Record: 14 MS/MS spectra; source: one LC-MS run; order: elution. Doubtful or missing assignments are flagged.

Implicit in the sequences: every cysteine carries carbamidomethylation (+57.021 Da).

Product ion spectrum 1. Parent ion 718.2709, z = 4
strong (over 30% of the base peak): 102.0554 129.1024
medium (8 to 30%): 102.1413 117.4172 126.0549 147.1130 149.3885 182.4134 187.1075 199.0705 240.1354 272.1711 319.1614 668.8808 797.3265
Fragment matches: 272.17 -> y2, 102.06 -> immonium E
What it could be: {"KN(deam)S(ph)DECEVCCQGGQLLCCGTCPR as its M+1 isotope": "25%", "KNS(ph)DECEVCCQGGQ(deam)LLCCGTCPR as its M+1 isotope": "10%", "KNS(ph)DECEVCCQ(deam)GGQLLCCGTCPR as its M+1 isotope": "5%", "KNS(ph)DECEVCCQGGQLLCCGTCPR as its M+2 isotope": "5%"}
The extra dalton could be deamidation or an isotope peak.

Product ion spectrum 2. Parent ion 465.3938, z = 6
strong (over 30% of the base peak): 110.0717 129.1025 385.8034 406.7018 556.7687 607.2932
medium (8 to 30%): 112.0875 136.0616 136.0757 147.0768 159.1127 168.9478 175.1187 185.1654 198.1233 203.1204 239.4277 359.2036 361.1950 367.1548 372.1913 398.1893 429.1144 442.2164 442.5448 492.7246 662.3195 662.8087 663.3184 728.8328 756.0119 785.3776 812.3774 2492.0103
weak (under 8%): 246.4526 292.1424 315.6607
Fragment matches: 175.12 -> y1, 359.20 -> y3, 406.70 -> y6^2+, 492.72 -> y8^2+, 556.77 -> y9^2+, 607.29 -> y10^2+, 728.83 -> y12^2+, 785.38 -> y13^2+, 398.19 -> y6-NH3^2+, 662.32 -> y11-H2O^2+, 662.81 -> y11-NH3^2+, 110.07 -> immonium H, 112.09 -> immonium R-NH3
What it could be: {"ISSKS(ph)PGHMVILDQTKGDHCRPSR as its M+1 isotope": "55%", "IS(ph)SKSPGHMVILDQTKGDHCRPSR as its M+1 isotope": "20%", "ISS(ph)KSPGHMVILDQTKGDHCRPSR as its M+1 isotope": "15%"}
Localization is not certain.

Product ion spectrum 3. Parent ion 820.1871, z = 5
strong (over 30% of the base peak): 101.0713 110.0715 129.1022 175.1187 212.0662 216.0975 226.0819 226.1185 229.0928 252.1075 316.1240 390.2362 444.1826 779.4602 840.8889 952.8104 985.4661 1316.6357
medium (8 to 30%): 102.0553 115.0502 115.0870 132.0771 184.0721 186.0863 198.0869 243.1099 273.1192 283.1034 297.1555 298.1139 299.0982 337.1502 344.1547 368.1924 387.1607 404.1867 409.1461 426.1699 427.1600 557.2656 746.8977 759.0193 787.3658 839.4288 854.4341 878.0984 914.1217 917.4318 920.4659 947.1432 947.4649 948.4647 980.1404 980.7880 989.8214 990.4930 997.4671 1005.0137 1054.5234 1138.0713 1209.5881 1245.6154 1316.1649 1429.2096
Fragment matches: 175.12 -> y1, 779.46 -> y6, 390.24 -> y6^2+, 997.47 -> y18^2+, 985.47 -> y28^3+, 229.09 -> b2, 316.12 -> b3, 444.18 -> b4, 557.27 -> b5, 746.90 -> y14-H3PO4^2+, 787.37 -> y14-NH3^2+, 839.43 -> y16-H3PO4^2+, 948.46 -> y18-H3PO4^2+, 1005.01 -> y19-H3PO4^2+, 1209.59 -> y23-H3PO4^2+, 1316.16 -> y26-H3PO4^2+, 212.07 -> b2-NH3, 298.11 -> b3-H2O, 299.10 -> b3-NH3, 426.17 -> b4-H2O, 427.16 -> b4-NH3, 186.09 -> internal-GQ, 198.09 -> internal-SQ-H2O, 216.10 -> internal-SQ, 226.12 -> internal-QP, 243.11 -> internal-QN, 252.11 -> internal-HN, 273.12 -> internal-SGQ, 297.16 -> internal-PQA, 344.15 -> internal-ASGQ, 368.19 -> internal-PQAA, 387.16 -> internal-SGQN, 101.07 -> immonium Q, 110.07 -> immonium H
What it could be: {"NNSQIASGQNQPQAAAGSHQLSMGQPHNAAGPS(ph)PHTLRR as its M+1 isotope": "80%"}

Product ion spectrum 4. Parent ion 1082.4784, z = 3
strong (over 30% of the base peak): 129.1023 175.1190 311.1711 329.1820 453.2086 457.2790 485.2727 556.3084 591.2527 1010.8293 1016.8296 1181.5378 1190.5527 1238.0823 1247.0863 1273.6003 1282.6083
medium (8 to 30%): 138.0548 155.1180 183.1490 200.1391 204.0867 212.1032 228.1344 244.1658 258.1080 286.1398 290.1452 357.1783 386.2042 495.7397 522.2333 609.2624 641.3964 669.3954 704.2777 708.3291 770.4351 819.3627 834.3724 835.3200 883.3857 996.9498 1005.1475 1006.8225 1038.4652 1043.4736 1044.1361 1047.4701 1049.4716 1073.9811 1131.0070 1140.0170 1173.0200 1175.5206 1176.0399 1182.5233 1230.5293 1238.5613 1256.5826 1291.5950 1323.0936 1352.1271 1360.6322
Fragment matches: 175.12 -> y1, 290.15 -> y2, 453.21 -> y3, 200.14 -> b2, 329.18 -> b3, 386.20 -> b4, 485.27 -> b5, 556.31 -> b6, 669.40 -> b7, 770.44 -> b8, 522.23 -> y4-H3PO4, 609.26 -> y5-H3PO4, 708.33 -> y6-H3PO4, 311.17 -> b3-H2O, 457.28 -> a5, 641.40 -> a7, 228.13 -> internal-GVA, 258.11 -> internal-AEG, 286.14 -> internal-EGV, 357.18 -> internal-AEGV
What it could be: {"KAEGVALTNATGAVESTSQAGDRGS(ph)VSS(ph)YDR as its M+1 isotope": "30%", "KAEGVALTNATGAVESTS(ph)QAGDRGSVSS(ph)YDR as its M+1 isotope": "15%", "KAEGVALTNATGAVES(ph)TSQAGDRGSVSS(ph)YDR as its M+1 isotope": "15%", "KAEGVALTNAT(ph)GAVESTSQAGDRGSVSS(ph)YDR as its M+1 isotope": "5%"}
Localization is not certain.

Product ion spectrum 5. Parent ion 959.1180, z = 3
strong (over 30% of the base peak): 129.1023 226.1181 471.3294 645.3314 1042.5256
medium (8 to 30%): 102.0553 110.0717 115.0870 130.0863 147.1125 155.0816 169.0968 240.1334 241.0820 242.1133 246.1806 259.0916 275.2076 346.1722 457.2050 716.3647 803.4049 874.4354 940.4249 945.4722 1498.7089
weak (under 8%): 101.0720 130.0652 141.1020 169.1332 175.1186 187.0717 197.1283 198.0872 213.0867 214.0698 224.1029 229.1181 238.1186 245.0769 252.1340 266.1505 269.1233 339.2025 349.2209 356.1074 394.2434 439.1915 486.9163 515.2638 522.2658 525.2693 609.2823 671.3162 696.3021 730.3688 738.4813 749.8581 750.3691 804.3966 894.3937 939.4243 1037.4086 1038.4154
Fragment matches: 175.12 -> y1, 645.33 -> y7, 716.36 -> y8, 803.40 -> y9, 874.44 -> y10, 945.47 -> y11, 1042.53 -> y12, 1498.71 -> y17, 749.86 -> y17^2+, 169.10 -> b2, 240.13 -> b3, 1037.41 -> b10, 671.32 -> b7-H3PO4, 939.42 -> b10-H3PO4, 141.10 -> a2, 224.10 -> internal-PGS-H2O, 242.11 -> internal-PGS, 269.12 -> internal-PGN, 339.20 -> internal-PQL, 457.21 -> internal-PGSSQ, 101.07 -> immonium Q, 940.42 -> b10-H3PO4 M+1, 1038.42 -> b10 M+1
What it could be: {"APATFNS(ph)PGNPQLPGSSQPAASAPSSAAGR as its M+2 isotope": "80%", "APAT(ph)FNSPGNPQLPGSSQPAASAPSSAAGR as its M+2 isotope": "10%"}
Localization is not certain.

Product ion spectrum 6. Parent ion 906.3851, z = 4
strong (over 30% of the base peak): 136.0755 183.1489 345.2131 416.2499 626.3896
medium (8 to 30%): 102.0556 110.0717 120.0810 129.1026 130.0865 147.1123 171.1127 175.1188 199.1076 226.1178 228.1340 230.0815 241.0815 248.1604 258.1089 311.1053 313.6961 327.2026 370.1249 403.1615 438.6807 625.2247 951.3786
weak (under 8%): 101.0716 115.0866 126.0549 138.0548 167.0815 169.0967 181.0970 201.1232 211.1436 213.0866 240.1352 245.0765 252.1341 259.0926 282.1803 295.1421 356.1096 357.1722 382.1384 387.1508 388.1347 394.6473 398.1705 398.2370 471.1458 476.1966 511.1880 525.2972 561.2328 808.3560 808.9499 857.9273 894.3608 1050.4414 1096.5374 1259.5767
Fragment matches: 147.11 -> y1, 248.16 -> y2, 345.21 -> y3, 416.25 -> y4, 626.39 -> y6, 313.70 -> y6^2+, 311.11 -> b2, 382.14 -> b3, 511.19 -> b4, 625.22 -> b5, 894.36 -> b8, 951.38 -> b9, 1050.44 -> b10, 129.10 -> y1-H2O, 130.09 -> y1-NH3, 327.20 -> y3-H2O, 398.24 -> y4-H2O, 1096.54 -> y11-H3PO4, 561.23 -> b5-CH4SO, 1259.58 -> b12-H2O, 169.10 -> internal-AP, 171.11 -> internal-PT-CO, 181.10 -> internal-PT-H2O, 183.15 -> internal-PI-CO, 199.11 -> internal-PT, 211.14 -> internal-PI, 228.13 -> internal-VQ, 241.08 -> internal-EE-H2O, 245.08 -> internal-ED, 258.11 -> internal-QE, 259.09 -> internal-EE, 282.18 -> internal-PIA, 370.12 -> internal-EEE-H2O, 387.15 -> internal-QEE, 388.13 -> internal-EEE, 101.07 -> immonium Q, 102.06 -> immonium E, 136.08 -> immonium Y
What it could be: {"YM(ox)AENPTAGVVQEEEEDNLEYDS(ph)DGNPIAPTK as its M+1 isotope": "90%"}

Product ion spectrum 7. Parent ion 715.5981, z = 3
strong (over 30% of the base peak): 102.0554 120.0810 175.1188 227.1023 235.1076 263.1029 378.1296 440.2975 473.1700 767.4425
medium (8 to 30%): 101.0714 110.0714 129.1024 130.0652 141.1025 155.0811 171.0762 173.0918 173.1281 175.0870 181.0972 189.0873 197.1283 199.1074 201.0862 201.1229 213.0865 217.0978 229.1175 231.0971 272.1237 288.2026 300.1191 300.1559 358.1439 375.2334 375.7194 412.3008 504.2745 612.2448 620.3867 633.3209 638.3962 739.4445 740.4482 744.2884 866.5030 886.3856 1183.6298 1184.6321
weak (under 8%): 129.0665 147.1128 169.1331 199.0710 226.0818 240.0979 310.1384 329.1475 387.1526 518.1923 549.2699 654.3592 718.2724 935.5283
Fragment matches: 175.12 -> y1, 288.20 -> y2, 375.23 -> y3, 504.27 -> y4, 633.32 -> y5, 263.10 -> b2, 378.13 -> b3, 235.11 -> a2, 300.16 -> internal-DIA, 329.15 -> internal-AEQ, 101.07 -> immonium Q, 102.06 -> immonium E, 120.08 -> immonium F
What it could be: {"DFDIAEQNES(ph)S(ph)DEESLR as its M+1 isotope": "90%"}

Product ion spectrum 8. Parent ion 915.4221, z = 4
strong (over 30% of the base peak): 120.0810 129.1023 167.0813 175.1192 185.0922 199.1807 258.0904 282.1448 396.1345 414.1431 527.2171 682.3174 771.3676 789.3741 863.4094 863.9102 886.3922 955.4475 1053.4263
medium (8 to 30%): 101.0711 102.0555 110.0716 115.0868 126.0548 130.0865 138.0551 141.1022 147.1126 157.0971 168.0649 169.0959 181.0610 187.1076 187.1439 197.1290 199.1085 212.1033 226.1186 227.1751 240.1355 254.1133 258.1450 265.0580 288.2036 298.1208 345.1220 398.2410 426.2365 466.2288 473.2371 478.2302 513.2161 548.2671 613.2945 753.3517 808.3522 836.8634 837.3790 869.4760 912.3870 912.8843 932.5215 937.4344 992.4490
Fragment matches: 147.11 -> y1, 548.27 -> y5, 789.37 -> y8, 1053.43 -> y10, 527.22 -> y10^2+, 912.39 -> y18^2+, 227.18 -> b2, 129.10 -> y1-H2O, 130.09 -> y1-NH3, 258.15 -> y2-NH3, 473.24 -> y4-H2O, 771.37 -> y8-H2O, 955.45 -> y10-H3PO4, 478.23 -> y10-H3PO4^2+, 863.41 -> y18-H3PO4^2+, 869.48 -> b10-H2O, 199.18 -> a2, 282.14 -> internal-PPS, 345.12 -> internal-PCS, 466.23 -> internal-PPSPS, 613.29 -> internal-PPSPSF, 101.07 -> immonium Q, 102.06 -> immonium E, 120.08 -> immonium F, 863.91 -> y18-H3PO4^2+ M+1, 912.88 -> y18^2+ M+1
What it could be: {"LIAGGSLSSTPMSTPCSSVPPSPSFSAPS(ph)PGSGSEQK as its M+2 isotope": "55%"}

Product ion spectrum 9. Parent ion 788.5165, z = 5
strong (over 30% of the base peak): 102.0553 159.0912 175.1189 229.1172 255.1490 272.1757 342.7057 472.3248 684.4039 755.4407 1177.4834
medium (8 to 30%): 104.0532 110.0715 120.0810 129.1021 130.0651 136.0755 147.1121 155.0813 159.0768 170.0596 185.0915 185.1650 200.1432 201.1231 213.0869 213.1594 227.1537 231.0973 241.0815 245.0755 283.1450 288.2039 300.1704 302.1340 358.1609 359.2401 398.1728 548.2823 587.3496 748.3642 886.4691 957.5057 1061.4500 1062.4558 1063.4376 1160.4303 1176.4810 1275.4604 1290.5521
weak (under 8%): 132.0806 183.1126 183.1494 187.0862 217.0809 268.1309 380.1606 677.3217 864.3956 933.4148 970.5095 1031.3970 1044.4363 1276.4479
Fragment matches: 175.12 -> y1, 359.24 -> y3, 472.32 -> y4, 587.35 -> y5, 684.40 -> y6, 342.71 -> y6^2+, 755.44 -> y7, 229.12 -> b2, 358.16 -> b3, 201.12 -> a2, 302.13 -> internal-TEA, 102.06 -> immonium E, 104.05 -> immonium M, 110.07 -> immonium H, 136.08 -> immonium Y
What it could be: {"IDEPST(ph)PYHSM(ox)MGDDEDACSDTEATEAMAPDILAR as its M+1 isotope": "35%", "IDEPS(ph)TPYHSM(ox)MGDDEDACSDTEATEAMAPDILAR as its M+1 isotope": "15%", "IDEPSTPYHS(ph)M(ox)MGDDEDACSDTEATEAMAPDILAR as its M+1 isotope": "15%", "IDEPS(ph)TPYHSMM(ox)GDDEDACSDTEATEAMAPDILAR as its M+1 isotope": "10%"}
Localization is not certain.

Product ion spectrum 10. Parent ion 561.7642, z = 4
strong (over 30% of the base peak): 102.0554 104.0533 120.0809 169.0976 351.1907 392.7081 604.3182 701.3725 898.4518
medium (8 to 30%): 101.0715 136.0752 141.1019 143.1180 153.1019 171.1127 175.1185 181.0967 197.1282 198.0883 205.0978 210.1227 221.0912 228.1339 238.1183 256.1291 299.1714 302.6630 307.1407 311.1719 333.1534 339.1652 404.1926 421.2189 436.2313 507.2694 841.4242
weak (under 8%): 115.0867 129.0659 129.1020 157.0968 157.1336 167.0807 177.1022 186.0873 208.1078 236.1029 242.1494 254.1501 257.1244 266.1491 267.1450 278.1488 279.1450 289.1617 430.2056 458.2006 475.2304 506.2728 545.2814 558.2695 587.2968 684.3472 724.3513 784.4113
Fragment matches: 175.12 -> y1, 289.16 -> y2, 436.23 -> y3, 507.27 -> y4, 604.32 -> y5, 302.66 -> y5^2+, 701.37 -> y6, 351.19 -> y6^2+, 205.10 -> b2, 333.15 -> b3, 404.19 -> b4, 475.23 -> b5, 587.30 -> y5-NH3, 684.35 -> y6-NH3, 784.41 -> y7-H3PO4, 392.71 -> y7-H3PO4^2+, 841.42 -> y8-H3PO4, 421.22 -> y8-H3PO4^2+, 898.45 -> y9-H3PO4, 506.27 -> y10-H3PO4^2+, 458.20 -> b5-NH3, 558.27 -> b6-H2O, 177.10 -> a2, 129.07 -> internal-GA, 141.10 -> internal-PA-CO, 143.12 -> internal-GI-CO, 169.10 -> internal-PA, 171.11 -> internal-GI, 186.09 -> internal-GQ, 228.13 -> internal-GIG, 242.15 -> internal-IGA, 257.12 -> internal-GQA, 266.15 -> internal-PPA, 299.17 -> internal-GIGA, 430.21 -> internal-PAFN, 101.07 -> immonium Q, 102.06 -> immonium E, 104.05 -> immonium M, 120.08 -> immonium F
What it could be: {"FGQAATMEGIGAIGGT(ph)PPAFNR as its M+1 isotope": "99%"}

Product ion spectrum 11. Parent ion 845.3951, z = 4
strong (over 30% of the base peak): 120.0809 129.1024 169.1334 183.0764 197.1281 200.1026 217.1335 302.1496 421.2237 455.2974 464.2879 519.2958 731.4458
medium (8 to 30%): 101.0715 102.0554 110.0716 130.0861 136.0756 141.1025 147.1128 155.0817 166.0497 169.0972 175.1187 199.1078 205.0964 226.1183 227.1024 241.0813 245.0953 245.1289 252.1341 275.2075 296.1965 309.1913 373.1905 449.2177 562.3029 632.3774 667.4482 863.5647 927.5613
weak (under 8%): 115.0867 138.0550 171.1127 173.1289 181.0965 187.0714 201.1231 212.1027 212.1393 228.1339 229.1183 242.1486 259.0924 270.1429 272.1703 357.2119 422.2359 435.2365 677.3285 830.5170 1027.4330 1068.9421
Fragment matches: 147.11 -> y1, 275.21 -> y2, 519.30 -> y4, 632.38 -> y5, 731.45 -> y6, 830.52 -> y7, 927.56 -> y8, 464.29 -> y8^2+, 200.10 -> b2, 129.10 -> y1-H2O, 130.09 -> y1-NH3, 455.30 -> y4-CH4SO, 667.45 -> y6-CH4SO, 863.56 -> y8-CH4SO, 183.08 -> b2-NH3, 296.20 -> internal-PVV, 302.15 -> internal-PFG, 373.19 -> internal-PM(ox)K, 449.22 -> internal-PFGF, 562.30 -> internal-PFGFI, 677.33 -> internal-PFGFID, 101.07 -> immonium Q, 102.06 -> immonium E, 120.08 -> immonium F
What it could be: {"AQPFGFIDS(ph)DTDAEEERIPAT(ph)PVVIPM(ox)KK as its M+1 isotope": "50%", "AQPFGFIDS(ph)DT(ph)DAEEERIPATPVVIPM(ox)KK as its M+1 isotope": "20%", "AQPFGFIDSDT(ph)DAEEERIPAT(ph)PVVIPM(ox)KK as its M+1 isotope": "20%"}
Localization is not certain.

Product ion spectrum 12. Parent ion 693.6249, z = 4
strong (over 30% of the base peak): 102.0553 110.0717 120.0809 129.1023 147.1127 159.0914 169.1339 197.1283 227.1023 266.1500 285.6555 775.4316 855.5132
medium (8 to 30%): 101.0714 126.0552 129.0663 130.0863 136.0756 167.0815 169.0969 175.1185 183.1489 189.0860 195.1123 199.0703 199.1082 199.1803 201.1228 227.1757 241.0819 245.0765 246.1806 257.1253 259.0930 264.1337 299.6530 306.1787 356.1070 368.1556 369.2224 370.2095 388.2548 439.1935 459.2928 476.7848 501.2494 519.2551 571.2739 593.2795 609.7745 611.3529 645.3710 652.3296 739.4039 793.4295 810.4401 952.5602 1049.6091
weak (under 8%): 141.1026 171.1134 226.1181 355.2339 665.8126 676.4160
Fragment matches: 147.11 -> y1, 388.25 -> y4, 459.29 -> y5, 645.37 -> y6, 855.51 -> y8, 952.56 -> y9, 476.78 -> y9^2+, 1049.61 -> y10, 652.33 -> y12^2+, 227.18 -> b2, 355.23 -> b3, 611.35 -> b5, 739.40 -> b6, 810.44 -> b7, 129.10 -> y1-H2O, 130.09 -> y1-NH3, 201.12 -> y2-NH3, 199.18 -> a2, 266.15 -> internal-PPA, 370.21 -> internal-LQQ, 101.07 -> immonium Q, 159.09 -> immonium W
What it could be: {"LLQQQQAVPVPPAPSS(ph)PPPLWAGLAK as its M+1 isotope": "65%", "LLQQQQAVPVPPAPS(ph)SPPPLWAGLAK as its M+1 isotope": "30%"}
Localization is not certain.

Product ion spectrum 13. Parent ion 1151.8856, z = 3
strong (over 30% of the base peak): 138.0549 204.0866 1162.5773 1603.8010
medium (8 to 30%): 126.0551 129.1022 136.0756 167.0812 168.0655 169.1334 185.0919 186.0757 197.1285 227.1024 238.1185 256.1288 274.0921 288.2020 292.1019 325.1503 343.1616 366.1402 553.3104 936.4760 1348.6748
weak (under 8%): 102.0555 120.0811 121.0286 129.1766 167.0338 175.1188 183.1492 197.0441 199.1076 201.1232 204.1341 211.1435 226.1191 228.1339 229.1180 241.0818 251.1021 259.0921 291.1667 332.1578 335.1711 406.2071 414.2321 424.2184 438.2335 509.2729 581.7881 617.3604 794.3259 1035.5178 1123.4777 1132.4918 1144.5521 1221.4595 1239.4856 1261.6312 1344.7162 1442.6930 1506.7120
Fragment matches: 175.12 -> y1, 288.20 -> y2, 617.36 -> y5, 936.48 -> y8, 1162.58 -> y10, 581.79 -> y10^2+, 1261.63 -> y11, 1348.67 -> y12, 1603.80 -> y15, 251.10 -> b2, 1144.55 -> y10-H2O, 332.16 -> b3-H2O, 1221.46 -> b12-H2O, 238.12 -> internal-PSA-H2O, 256.13 -> internal-PSA, 343.16 -> internal-PSAS, 102.06 -> immonium E, 136.08 -> immonium Y
What it could be: {"YSVEASS(ph)PGHGSPLSSLLPSASVPESMTISELR as its M+1 isotope": "55%", "YSVEAS(ph)SPGHGSPLSSLLPSASVPESMTISELR as its M+1 isotope": "15%", "YSVEASSPGHGS(ph)PLSSLLPSASVPESMTISELR as its M+1 isotope": "15%"}
Localization is not certain.

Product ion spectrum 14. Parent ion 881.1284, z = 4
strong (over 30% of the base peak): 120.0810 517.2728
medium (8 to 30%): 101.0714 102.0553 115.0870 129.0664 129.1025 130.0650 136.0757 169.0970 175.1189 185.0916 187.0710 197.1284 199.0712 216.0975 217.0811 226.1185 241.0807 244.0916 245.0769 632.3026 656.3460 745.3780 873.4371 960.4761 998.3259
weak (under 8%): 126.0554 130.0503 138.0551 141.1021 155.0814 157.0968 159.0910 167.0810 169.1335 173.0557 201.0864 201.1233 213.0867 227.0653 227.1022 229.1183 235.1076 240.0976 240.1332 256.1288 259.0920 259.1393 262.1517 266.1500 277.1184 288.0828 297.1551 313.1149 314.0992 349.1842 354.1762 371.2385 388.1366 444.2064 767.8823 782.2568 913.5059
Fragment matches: 175.12 -> y1, 262.15 -> y2, 349.18 -> y3, 517.27 -> y5, 259.14 -> y5^2+, 632.30 -> y6, 745.38 -> y7, 873.44 -> y8, 960.48 -> y9, 185.09 -> b2, 782.26 -> b7, 998.33 -> b9, 167.08 -> b2-H2O, 157.10 -> a2, 141.10 -> internal-PA-CO, 169.10 -> internal-PA, 173.06 -> internal-GD, 187.07 -> internal-DA, 199.07 -> internal-DT-H2O, 201.09 -> internal-AE, 201.12 -> internal-LS, 213.09 -> internal-DP, 216.10 -> internal-QS, 217.08 -> internal-DT, 229.12 -> internal-DL, 244.09 -> internal-DQ, 256.13 -> internal-PAS, 277.12 -> internal-FE, 288.08 -> internal-GDD, 444.21 -> internal-LDQS, 101.07 -> immonium Q, 102.06 -> immonium E, 120.08 -> immonium F
What it could be: {"SPS(ph)SDLDTDAEGDDFELLDQSELSQLDPASSR as its M+2 isotope": "35%", "SPSS(ph)DLDTDAEGDDFELLDQSELSQLDPASSR as its M+2 isotope": "35%", "S(ph)PSSDLDTDAEGDDFELLDQSELSQLDPASSR as its M+2 isotope": "15%"}
Localization is not certain.

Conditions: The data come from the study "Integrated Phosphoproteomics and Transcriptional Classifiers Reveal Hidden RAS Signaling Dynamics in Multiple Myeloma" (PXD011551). In terms of species, the sample is from Homo sapiens. enzyme=trypsin. The measurements used Q Exactive Plus as the mass spectrometer and HCD for fragmentation.